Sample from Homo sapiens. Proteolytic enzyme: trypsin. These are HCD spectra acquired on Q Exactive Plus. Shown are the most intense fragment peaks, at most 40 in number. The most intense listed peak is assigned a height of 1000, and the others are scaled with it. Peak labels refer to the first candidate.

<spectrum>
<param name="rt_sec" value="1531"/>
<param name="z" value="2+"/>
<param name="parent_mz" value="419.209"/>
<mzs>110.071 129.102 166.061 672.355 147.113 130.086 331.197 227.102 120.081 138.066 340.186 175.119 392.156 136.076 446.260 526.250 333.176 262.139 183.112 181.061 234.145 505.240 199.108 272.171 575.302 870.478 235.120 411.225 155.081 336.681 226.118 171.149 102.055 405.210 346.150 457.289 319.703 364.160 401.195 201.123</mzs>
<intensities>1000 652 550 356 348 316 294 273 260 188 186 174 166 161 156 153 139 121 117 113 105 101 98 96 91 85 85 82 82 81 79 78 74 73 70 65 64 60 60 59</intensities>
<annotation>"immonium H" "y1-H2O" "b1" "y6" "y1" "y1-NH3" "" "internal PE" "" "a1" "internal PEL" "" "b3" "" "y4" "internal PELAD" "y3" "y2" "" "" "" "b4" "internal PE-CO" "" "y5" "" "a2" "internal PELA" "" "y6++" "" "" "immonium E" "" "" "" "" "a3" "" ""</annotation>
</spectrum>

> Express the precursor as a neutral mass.
Using (m/z − 1.00728) × 2, the mass is 836.403 Da.

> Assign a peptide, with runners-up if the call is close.
[Formyl]-HPELADK, fairly confident

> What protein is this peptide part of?
Putative ribosomal protein eS10-like (RPS10P5, Q9NQ39), residues 32 to 38; the same sequence is also encoded elsewhere (other genes: 1).